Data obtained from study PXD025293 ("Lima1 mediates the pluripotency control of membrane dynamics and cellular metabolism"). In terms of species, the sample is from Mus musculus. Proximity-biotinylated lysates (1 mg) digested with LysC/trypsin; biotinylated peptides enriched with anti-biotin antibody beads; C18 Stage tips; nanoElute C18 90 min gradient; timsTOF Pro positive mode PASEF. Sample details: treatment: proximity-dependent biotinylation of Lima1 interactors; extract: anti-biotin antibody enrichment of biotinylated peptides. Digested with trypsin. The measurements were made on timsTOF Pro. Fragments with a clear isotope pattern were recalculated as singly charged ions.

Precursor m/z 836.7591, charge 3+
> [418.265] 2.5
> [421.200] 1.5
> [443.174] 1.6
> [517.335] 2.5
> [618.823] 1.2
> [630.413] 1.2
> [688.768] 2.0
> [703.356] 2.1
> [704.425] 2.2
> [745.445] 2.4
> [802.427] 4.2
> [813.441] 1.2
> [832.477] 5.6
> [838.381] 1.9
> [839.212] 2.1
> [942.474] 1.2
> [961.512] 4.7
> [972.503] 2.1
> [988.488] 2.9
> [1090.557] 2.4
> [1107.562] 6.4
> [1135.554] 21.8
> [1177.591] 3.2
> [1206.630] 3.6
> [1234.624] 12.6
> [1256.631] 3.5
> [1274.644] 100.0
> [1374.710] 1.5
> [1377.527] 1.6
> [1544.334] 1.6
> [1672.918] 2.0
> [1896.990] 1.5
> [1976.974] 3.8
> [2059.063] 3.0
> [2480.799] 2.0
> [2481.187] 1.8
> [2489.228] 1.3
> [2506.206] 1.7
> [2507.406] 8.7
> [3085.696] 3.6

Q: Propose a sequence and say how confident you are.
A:
- AYLFAHVADFVPSEESDLVGTLK | 0.99

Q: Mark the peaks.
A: y4 418.265, y5 +V 517.335, y6 +L 630.413, y7 +D 745.445, y8 +S 832.477, y9 +E 961.512, y10 +E 1090.557, y11 +S 1177.591, y12 +P 1274.644, b6 703.356, b7 +V 802.427, b9 +AD 988.488, b10 +F 1135.554, b11 +V 1234.624, y12-H2O 1256.631, a10 1107.562, a11 1206.630, internal PSEE 443.174

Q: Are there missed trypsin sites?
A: The peptide contains none.

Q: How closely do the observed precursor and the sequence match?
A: From the calculated m/z, 836.7601, an error of -1.2 ppm follows.

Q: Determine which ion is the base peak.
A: Identity of m/z 1274.644: y12 - the last 12 residues (PSEESDLVGTLK), charge 1+.